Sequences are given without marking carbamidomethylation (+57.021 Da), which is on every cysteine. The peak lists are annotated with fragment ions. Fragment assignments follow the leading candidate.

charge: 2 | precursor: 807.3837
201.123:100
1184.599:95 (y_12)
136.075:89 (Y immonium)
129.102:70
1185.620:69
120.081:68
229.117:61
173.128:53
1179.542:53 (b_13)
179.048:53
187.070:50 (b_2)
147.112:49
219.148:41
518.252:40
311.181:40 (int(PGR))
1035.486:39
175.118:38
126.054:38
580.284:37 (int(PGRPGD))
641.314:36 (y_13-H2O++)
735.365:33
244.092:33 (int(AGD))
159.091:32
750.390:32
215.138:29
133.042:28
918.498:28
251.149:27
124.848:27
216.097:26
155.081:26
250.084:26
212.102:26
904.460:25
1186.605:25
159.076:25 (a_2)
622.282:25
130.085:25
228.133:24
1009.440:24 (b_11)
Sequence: GEAGDPGRPGDLGPVGY, 55%; another sequence or form, 45%
Observed mass: 1612.753 Da

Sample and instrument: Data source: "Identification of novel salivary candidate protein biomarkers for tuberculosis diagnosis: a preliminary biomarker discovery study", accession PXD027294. Species sampled: Homo sapiens. Saliva from people presenting with symptoms suggestive of tuberculosis was profiled by label-free shotgun proteomics to find candidate diagnostic protein biomarkers. Eleven confirmed TB cases were age-matched with eleven patients with other respiratory diseases, and pooled TB and non-TB samples were also run. Conditions of this sample: material: saliva. The protease here was trypsin. MS/MS on Q Exactive, fragmentation by HCD.